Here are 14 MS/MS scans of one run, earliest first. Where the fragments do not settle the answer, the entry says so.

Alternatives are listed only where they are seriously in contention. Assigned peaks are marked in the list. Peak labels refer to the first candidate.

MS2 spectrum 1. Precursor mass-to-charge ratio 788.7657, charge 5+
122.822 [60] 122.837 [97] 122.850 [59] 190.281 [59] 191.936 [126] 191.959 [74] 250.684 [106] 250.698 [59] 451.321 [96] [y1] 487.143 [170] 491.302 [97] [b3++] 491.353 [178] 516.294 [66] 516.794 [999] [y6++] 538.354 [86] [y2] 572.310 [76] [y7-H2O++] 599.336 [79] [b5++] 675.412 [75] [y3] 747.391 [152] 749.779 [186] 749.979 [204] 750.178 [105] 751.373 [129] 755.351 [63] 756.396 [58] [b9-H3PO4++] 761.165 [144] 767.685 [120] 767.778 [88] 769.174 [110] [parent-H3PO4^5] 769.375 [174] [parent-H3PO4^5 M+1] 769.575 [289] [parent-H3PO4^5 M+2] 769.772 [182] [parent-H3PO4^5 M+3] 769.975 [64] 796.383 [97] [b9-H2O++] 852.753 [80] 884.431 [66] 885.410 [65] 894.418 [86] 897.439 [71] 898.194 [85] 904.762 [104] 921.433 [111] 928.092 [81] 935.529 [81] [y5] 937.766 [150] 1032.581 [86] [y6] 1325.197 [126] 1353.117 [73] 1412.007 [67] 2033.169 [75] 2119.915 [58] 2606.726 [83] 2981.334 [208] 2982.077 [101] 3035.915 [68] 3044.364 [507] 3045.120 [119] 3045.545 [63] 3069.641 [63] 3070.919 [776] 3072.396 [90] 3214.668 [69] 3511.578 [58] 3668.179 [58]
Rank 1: (tmtpro)-EK(tmtpro)DTDSTGS(ph)PDRDGMPS(ph)PHEPPYHSK(tmtpro) (confidence 0.50); or (tmtpro)-EK(tmtpro)DTDS(ph)TGS(ph)PDRDGMPSPHEPPYHSK(tmtpro) (confidence 0.15); or (tmtpro)-EK(tmtpro)DTDS(ph)TGSPDRDGMPS(ph)PHEPPYHSK(tmtpro) (confidence 0.10); or (tmtpro)-EK(tmtpro)DTDST(ph)GS(ph)PDRDGMPSPHEPPYHSK(tmtpro) (confidence 0.05)
The fragments leave the site open.
Neutral mass: 3938.792 Da

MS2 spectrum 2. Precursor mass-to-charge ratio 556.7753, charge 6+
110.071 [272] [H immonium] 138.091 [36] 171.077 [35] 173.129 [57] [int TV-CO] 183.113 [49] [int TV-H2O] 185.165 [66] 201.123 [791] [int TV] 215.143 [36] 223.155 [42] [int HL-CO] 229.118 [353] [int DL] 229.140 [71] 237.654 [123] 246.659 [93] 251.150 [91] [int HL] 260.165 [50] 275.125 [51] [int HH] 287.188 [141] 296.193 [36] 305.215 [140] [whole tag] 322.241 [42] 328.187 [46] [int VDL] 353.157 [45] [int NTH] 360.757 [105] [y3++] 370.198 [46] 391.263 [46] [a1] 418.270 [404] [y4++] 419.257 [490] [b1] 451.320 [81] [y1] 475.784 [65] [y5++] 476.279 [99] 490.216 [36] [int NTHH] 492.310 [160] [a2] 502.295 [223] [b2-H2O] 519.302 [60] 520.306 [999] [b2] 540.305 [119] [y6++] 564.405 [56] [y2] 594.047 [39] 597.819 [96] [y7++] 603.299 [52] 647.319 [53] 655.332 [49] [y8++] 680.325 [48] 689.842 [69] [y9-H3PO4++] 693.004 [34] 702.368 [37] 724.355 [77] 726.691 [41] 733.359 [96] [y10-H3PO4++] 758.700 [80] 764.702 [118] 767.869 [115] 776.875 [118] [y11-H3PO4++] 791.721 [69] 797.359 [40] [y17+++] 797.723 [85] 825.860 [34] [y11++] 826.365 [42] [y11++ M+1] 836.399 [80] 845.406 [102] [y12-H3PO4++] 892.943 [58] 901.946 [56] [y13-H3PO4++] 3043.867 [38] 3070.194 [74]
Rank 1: (tmtpro)-NTVDLVNTHHLHSSS(ph)DDEDDRLK(tmtpro) (confidence 0.90); or (tmtpro)-NTVDLVNTHHLHSS(ph)SDDEDDRLK(tmtpro) (confidence 0.10)
The fragments leave the site open.
Chemical formula: C124[13C]14H222N37[15N]4O52P | Precursor mass error: +0.2 ppm | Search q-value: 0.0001 | Protein match: Serine/threonine-protein phosphatase 6 regulatory subunit 1 (Ppp6r1, Q7TSI3) | Neutral mass: 3334.608 Da

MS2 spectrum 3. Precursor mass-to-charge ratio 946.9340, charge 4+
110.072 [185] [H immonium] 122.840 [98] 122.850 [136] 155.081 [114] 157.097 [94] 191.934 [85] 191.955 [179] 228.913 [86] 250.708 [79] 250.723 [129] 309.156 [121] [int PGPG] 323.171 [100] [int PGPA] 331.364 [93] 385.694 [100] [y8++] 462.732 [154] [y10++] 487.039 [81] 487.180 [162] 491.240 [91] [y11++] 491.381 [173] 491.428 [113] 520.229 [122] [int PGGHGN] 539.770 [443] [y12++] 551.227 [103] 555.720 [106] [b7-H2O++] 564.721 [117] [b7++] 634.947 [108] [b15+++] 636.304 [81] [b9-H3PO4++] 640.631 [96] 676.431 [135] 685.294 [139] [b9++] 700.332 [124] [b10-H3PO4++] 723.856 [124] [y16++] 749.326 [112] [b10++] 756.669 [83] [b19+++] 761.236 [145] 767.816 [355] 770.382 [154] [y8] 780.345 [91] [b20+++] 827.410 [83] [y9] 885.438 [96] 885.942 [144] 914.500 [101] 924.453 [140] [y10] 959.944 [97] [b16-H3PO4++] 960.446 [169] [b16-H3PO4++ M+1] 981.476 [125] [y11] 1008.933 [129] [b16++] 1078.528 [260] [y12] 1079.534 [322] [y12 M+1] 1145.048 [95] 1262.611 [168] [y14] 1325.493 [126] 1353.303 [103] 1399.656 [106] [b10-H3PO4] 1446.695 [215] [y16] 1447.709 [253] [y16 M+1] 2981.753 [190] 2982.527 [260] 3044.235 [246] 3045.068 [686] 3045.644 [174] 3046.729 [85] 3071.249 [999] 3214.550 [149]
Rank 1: (tmtpro)-DSDMAS(ph)HIQQPGGHGNPGPAPSPSPGPGPGPGASER (confidence 0.50); or (tmtpro)-DS(ph)DMASHIQQPGGHGNPGPAPSPSPGPGPGPGASER (confidence 0.40)
The fragments leave the site open.
Protein match: Asc-type amino acid transporter 1 (Slc7a10, P63115) | Neutral mass: 3783.707 Da

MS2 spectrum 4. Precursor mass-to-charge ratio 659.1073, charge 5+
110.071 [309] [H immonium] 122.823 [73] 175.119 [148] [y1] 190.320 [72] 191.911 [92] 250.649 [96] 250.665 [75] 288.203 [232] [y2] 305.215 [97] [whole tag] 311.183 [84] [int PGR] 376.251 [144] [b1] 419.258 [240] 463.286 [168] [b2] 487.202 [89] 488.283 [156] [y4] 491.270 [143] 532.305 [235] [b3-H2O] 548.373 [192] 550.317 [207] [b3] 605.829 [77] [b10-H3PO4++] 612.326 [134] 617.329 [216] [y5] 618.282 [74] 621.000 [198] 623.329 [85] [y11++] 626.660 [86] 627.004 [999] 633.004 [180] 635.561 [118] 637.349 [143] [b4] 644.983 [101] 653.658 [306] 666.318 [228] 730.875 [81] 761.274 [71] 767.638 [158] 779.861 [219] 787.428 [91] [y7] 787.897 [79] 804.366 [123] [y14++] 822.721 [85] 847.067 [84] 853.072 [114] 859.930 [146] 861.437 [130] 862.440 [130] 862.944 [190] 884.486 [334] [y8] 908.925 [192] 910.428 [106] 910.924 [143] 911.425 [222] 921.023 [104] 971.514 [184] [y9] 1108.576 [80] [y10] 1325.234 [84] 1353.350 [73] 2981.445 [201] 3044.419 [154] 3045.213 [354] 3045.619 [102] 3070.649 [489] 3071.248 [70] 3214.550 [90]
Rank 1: (tmtpro)-ASSSPGRPPS(ph)FTQDC(cam)SHHSPGLEAEIR (confidence 0.85); or (tmtpro)-ASSS(ph)PGRPPSFTQDC(cam)SHHSPGLEAEIR (confidence 0.10)
The fragments leave the site open.
Chemical formula: C129[13C]7H213N40[15N]2O49PS | Precursor mass error: -3.0 ppm | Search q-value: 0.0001 | Protein match: FERM, ARHGEF and pleckstrin domain-containing protein 2 (Farp2, Q91VS8) | Neutral mass: 3290.500 Da

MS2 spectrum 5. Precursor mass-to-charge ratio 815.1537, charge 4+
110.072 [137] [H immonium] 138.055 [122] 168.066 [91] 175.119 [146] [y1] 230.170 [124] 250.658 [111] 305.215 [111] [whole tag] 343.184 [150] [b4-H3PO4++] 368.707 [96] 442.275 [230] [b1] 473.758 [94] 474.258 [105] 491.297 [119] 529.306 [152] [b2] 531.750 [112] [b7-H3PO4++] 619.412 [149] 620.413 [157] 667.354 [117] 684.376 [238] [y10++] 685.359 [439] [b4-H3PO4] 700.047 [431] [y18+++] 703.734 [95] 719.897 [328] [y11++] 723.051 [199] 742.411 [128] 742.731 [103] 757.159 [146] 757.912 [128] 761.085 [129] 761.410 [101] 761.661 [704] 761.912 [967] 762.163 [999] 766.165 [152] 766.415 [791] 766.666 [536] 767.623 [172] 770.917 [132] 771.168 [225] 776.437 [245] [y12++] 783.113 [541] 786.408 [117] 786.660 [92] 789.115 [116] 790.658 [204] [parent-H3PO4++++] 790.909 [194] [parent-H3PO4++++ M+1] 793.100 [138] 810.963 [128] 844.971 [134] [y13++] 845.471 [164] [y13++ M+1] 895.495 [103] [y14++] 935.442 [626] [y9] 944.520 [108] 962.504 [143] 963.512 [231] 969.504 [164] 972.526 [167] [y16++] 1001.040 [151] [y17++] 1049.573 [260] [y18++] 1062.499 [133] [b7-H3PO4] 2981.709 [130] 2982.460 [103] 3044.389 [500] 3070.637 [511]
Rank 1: (tmtpro)-HSSS(ph)PLS(ph)PGGPTHLAK(tmtpro)PTATSSSER (confidence 0.80); or (tmtpro)-HSS(ph)SPLS(ph)PGGPTHLAK(tmtpro)PTATSSSER (confidence 0.15)
The fragments leave the site open.
Protein match: Nuclear receptor corepressor 2 (Ncor2, Q9WU42) | Neutral mass: 3256.586 Da

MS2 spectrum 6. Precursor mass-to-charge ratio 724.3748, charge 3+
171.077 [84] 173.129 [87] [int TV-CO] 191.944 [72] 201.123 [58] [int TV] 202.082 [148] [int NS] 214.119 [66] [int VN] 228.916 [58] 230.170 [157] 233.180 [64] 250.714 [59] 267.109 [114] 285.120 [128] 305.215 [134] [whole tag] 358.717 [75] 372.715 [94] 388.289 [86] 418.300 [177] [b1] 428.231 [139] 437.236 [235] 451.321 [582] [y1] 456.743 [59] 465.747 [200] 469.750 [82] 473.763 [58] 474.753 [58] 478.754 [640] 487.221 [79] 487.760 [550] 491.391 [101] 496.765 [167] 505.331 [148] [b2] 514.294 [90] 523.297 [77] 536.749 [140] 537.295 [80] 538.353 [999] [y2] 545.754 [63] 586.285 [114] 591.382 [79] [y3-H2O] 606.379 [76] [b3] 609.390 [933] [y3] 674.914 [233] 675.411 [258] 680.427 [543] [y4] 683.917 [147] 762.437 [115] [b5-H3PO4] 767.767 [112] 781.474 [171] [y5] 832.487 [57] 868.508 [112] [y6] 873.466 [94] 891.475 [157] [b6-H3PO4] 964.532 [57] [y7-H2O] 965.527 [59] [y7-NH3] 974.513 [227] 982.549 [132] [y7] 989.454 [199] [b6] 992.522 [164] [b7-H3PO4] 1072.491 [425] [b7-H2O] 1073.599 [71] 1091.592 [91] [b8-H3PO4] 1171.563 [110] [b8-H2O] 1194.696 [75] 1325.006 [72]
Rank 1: (tmtpro)-LSTS(ph)SETVNSTAASK(tmtpro) (confidence 0.70); or (tmtpro)-LSTSS(ph)ETVNSTAASK(tmtpro) (confidence 0.25)
The fragments leave the site open.
Protein match: Neuronal tyrosine-phosphorylated phosphoinositide-3-kinase adapter 2 (Nyap2, Q8BM65) | Neutral mass: 2170.103 Da

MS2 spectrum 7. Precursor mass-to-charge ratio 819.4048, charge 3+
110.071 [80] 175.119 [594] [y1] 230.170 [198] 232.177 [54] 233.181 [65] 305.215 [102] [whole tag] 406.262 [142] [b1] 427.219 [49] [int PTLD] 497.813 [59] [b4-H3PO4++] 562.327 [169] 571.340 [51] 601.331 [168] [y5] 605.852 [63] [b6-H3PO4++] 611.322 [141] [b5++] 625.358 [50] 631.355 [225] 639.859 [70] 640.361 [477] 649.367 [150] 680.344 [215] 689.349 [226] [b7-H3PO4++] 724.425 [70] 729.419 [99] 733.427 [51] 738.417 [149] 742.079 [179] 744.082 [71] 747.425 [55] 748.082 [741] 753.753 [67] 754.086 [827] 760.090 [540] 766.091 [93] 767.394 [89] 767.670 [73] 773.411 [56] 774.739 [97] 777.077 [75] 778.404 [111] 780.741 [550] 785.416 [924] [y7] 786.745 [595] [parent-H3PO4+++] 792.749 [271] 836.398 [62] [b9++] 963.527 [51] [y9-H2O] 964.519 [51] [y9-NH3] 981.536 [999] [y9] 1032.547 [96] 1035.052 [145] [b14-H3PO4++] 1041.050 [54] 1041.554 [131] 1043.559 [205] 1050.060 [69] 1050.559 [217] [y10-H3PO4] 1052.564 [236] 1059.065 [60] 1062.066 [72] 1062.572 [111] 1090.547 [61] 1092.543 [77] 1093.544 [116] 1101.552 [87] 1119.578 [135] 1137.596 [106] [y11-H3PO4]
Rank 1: (tmtpro)-TS(ph)SK(tmtpro)ESS(ph)PVPSPTLDR (confidence 0.60); or (tmtpro)-TSS(ph)K(tmtpro)ESS(ph)PVPSPTLDR (confidence 0.35)
The fragments leave the site open.
Protein match: Spectrin beta chain, non-erythrocytic 1 (Sptbn1, Q62261) | Neutral mass: 2455.193 Da

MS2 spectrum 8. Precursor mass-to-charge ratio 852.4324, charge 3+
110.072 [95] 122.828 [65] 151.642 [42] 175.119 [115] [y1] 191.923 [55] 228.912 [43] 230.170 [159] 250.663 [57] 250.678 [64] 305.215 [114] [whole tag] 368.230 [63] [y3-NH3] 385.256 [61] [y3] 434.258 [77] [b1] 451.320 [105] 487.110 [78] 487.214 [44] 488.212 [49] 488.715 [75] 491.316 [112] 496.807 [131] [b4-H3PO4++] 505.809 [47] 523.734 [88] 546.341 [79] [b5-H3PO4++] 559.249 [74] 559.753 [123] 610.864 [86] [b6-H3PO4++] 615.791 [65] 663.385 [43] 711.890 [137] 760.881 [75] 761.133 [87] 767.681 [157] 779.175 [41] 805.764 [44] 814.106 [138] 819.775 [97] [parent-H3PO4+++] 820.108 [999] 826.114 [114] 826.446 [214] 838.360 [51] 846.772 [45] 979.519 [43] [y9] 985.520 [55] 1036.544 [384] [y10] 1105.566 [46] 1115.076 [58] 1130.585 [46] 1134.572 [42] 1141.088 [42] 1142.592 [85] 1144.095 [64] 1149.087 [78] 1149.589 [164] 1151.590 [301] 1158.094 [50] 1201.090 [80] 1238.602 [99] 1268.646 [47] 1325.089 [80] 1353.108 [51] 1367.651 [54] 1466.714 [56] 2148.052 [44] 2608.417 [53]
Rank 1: (tmtpro)-EK(tmtpro)GS(ph)VESNGSSTATFPLR (confidence 0.90)
Chemical formula: C94[13C]14H178N25[15N]4O39P | Precursor mass error: -6.7 ppm | Protein match: Neural cell adhesion molecule L1-like protein (Chl1, P70232) | Neutral mass: 2554.275 Da

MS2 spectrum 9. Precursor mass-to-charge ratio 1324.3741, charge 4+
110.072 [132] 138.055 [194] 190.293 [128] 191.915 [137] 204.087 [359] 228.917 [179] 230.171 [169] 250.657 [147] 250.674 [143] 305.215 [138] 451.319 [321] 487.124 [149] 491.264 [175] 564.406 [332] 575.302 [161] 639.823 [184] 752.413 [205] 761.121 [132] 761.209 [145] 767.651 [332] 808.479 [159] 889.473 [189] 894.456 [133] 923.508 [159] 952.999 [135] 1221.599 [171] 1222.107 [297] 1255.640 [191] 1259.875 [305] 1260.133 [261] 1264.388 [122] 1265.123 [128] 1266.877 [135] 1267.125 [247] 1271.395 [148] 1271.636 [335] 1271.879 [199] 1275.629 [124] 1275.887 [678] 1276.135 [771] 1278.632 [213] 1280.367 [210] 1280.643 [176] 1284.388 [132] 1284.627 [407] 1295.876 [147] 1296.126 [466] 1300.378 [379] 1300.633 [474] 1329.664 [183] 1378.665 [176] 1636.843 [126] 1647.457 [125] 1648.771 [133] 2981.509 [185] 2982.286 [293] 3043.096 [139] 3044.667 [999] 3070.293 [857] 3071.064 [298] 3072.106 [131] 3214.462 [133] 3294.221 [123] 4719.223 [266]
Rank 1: unknown
Neutral mass: 5293.467 Da

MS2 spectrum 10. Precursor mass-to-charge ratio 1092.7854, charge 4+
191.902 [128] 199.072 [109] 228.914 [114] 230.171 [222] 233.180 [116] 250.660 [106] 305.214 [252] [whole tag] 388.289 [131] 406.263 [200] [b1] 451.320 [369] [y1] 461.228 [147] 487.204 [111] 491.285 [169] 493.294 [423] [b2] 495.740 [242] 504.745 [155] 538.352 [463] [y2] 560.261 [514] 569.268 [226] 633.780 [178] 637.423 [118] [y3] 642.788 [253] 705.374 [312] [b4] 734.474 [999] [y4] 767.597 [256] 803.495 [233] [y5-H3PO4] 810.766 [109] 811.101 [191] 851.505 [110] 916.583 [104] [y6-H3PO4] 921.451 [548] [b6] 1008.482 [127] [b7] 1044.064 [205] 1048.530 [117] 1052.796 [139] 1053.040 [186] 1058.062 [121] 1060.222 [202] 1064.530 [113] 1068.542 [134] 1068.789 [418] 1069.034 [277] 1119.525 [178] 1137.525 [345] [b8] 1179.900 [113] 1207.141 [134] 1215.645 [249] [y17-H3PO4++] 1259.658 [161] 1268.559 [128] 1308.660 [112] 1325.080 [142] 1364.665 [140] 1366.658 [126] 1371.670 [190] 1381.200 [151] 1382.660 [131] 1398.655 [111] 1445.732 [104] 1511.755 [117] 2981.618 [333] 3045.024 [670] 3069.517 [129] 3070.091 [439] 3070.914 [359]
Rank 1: (tmtpro)-TSPDTDSEM(ox)LIDQSPSDDK(tmtpro)GHTEENLS(ph)PVSK(tmtpro) (confidence 0.90)
Chemical formula: C161[13C]21H295N40[15N]6O72PS | Precursor mass error: +6.9 ppm | Protein match: Soluble lamin-associated protein of 75 kDa (Fam169a, Q5XG69) | Neutral mass: 4367.112 Da

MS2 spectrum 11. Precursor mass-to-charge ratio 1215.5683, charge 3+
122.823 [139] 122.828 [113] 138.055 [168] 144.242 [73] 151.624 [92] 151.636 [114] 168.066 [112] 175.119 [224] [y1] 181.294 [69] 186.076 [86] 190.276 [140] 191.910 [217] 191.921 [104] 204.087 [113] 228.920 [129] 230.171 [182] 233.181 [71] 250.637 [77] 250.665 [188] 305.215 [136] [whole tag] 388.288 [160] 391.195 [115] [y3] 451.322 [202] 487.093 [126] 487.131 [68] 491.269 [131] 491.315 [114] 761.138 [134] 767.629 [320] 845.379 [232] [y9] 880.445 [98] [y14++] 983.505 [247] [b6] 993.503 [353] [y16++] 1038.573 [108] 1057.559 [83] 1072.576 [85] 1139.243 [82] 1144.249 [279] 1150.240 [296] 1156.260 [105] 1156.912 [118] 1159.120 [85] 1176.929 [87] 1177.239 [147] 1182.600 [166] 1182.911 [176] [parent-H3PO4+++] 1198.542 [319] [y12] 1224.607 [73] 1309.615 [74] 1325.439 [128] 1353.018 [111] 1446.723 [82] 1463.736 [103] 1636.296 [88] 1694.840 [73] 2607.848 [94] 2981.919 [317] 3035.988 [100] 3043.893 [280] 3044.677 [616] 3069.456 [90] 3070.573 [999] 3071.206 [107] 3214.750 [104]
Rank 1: (tmtpro)-FTIDSDAIS(ph)ASS(ph)PEK(tmtpro)EPQQPAGGGDTDR (confidence 0.55); or (tmtpro)-FTIDSDAISAS(ph)S(ph)PEK(tmtpro)EPQQPAGGGDTDR (confidence 0.20); or (tmtpro)-FTIDSDAIS(ph)AS(ph)SPEK(tmtpro)EPQQPAGGGDTDR (confidence 0.05); or (tmtpro)-FTIDS(ph)DAISASS(ph)PEK(tmtpro)EPQQPAGGGDTDR (confidence 0.05)
The fragments leave the site open.
Protein match: Rho guanine nucleotide exchange factor TIAM1 (Tiam1, Q60610) | Neutral mass: 3643.683 Da

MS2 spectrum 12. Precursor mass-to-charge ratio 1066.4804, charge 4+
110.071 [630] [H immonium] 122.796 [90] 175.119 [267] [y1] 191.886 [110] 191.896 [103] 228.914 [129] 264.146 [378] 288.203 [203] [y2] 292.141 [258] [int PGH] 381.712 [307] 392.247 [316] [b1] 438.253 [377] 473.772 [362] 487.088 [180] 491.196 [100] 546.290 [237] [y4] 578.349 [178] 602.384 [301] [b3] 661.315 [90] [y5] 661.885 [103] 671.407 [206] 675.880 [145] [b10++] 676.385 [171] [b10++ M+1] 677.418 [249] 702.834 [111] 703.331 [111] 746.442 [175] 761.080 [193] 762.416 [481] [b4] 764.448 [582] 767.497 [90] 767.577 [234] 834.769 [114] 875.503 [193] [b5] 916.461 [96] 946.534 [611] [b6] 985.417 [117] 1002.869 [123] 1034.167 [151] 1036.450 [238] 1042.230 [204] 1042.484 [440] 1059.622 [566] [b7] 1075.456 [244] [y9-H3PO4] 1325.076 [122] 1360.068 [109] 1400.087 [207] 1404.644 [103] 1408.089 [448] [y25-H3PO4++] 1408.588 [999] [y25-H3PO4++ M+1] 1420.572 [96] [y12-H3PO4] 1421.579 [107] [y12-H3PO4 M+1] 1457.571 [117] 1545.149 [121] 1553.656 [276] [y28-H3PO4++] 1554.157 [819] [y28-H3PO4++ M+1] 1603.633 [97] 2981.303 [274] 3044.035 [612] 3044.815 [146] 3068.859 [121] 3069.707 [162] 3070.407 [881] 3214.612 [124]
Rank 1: (tmtpro)-SPLC(cam)LALPGHPGALEGRPEEDEDTEDSEES(ph)DEELR (confidence 0.70); or (tmtpro)-SPLC(cam)LALPGHPGALEGRPEEDEDTEDS(ph)EESDEELR (confidence 0.20)
The fragments leave the site open.
Protein match: Serine/threonine-protein kinase LMTK1 (Aatk, Q80YE4) | Neutral mass: 4261.892 Da

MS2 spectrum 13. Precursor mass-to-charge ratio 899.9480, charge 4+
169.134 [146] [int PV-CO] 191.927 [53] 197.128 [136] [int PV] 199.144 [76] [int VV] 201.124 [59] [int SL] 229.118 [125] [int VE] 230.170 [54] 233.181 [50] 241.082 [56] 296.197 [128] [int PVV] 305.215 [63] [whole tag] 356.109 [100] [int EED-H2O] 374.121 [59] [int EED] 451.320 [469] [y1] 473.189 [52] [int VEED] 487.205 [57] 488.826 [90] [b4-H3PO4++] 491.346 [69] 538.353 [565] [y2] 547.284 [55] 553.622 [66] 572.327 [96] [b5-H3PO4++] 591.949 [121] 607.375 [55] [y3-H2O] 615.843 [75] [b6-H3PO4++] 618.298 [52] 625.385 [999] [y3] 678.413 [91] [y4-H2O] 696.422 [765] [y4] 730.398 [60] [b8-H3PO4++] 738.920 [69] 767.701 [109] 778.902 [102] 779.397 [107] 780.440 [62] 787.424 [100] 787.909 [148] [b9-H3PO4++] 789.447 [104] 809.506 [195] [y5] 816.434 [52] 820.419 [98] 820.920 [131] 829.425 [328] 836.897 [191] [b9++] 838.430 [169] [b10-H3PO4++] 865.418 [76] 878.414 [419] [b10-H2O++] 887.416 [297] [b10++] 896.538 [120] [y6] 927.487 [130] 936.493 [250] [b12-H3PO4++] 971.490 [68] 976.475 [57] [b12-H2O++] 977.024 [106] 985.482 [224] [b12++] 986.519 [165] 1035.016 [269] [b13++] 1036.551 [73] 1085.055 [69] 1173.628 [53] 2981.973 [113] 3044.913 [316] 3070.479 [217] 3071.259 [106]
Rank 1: (tmtpro)-K(tmtpro)GS(ph)IS(ph)STQDTPVVVEEDC(cam)SLASSK(tmtpro) (confidence 0.90); or (tmtpro)-K(tmtpro)GS(ph)ISS(ph)TQDTPVVVEEDC(cam)SLASSK(tmtpro) (confidence 0.05)
The fragments leave the site open.
Chemical formula: C127[13C]21H251N31[15N]6O58P2S | Precursor mass error: +2.2 ppm | Protein match: Membrane-associated phosphatidylinositol transfer protein 3 (Pitpnm3, Q3UHE1) | Neutral mass: 3595.763 Da

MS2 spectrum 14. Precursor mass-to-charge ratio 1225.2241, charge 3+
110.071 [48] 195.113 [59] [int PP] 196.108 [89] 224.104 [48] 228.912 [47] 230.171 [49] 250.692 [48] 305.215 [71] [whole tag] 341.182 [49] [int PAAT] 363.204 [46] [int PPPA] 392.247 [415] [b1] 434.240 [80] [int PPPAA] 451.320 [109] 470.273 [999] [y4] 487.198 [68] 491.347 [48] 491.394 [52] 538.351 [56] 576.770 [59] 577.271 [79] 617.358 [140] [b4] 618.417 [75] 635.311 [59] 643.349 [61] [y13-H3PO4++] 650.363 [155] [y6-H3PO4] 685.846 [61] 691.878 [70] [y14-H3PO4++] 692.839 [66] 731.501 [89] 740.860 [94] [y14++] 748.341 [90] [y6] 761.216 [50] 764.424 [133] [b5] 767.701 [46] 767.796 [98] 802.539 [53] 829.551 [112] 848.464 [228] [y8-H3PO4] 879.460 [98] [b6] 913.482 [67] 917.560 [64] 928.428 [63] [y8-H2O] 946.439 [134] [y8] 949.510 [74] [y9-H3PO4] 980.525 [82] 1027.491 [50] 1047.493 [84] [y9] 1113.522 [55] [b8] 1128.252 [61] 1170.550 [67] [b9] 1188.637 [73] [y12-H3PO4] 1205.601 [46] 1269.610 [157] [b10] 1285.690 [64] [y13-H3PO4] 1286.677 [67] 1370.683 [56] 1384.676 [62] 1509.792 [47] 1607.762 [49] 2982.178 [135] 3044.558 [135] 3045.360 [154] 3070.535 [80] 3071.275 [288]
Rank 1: (tmtpro)-SPGAFDM(ox)SGVGGSLAESVGS(ph)PPPAATPTPT(ph)PPTR (confidence 0.60); or (tmtpro)-SPGAFDM(ox)SGVGGS(ph)LAESVGSPPPAATPTPT(ph)PPTR (confidence 0.20); or (tmtpro)-SPGAFDM(ox)SGVGGSLAES(ph)VGSPPPAATPTPT(ph)PPTR (confidence 0.10)
The fragments leave the site open.
Protein match: Epsin-1 (Epn1, Q80VP1) | Neutral mass: 3672.650 Da

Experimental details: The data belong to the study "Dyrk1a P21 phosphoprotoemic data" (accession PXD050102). Taxon: Mus musculus. Whole brains snap-frozen, trypsin-digested, fractionated by solid-phase extraction; phosphopeptides enriched by site-specific antibody immunoaffinity (protein A beads); LC-MS/MS on Orbitrap Fusion. Sample details: material: whole brain; time: postnatal day 21; extract: phosphopeptide immunoaffinity enrichment. Digestion protease: trypsin. MS2 spectra: HCD, acquired on Orbitrap Fusion.